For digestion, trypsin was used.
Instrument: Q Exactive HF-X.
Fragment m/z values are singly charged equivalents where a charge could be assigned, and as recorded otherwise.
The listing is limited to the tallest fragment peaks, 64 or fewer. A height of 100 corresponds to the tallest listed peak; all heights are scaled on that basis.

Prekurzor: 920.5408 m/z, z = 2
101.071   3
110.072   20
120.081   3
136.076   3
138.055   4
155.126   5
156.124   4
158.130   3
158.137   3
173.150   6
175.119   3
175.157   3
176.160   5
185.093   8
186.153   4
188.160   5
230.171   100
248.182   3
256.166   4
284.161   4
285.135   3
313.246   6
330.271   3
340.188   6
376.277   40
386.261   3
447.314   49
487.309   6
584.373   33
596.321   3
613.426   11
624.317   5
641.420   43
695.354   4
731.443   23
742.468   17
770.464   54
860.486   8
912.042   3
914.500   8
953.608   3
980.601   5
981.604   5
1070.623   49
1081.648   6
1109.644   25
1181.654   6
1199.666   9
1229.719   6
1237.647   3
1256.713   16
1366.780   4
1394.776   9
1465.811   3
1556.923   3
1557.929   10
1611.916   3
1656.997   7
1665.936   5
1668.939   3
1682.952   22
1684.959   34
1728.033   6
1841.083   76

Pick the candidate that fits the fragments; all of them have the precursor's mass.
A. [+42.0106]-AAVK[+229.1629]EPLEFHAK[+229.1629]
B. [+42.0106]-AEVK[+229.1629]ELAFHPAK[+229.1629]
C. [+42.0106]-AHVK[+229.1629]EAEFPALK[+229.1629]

(A)
Match counts for b and y ions: 15 for A, 2 for B and 1 for C.

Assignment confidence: secure, 99%
Assigned peaks:
376.28  y1
447.31  y2
584.37  y3
731.44  y4
860.49  y5
1070.62  y7
1199.67  y8
1556.92  y9
185.09  b2
284.16  b3
641.42  b4
770.46  b5
980.60  b7
1109.64  b8
1256.71  b9
1181.65  y8-H2O
256.17  a3
613.43  a4
742.47  a5
1081.65  a8
285.14  int(FH)
340.19  int(EPL)
487.31  int(K[+229.1629]E)
624.32  int(PLEFH)
695.35  int(PLEFHA)
110.07  imm(H)
120.08  imm(F)
230.17  tag ion
981.60  b7 isotope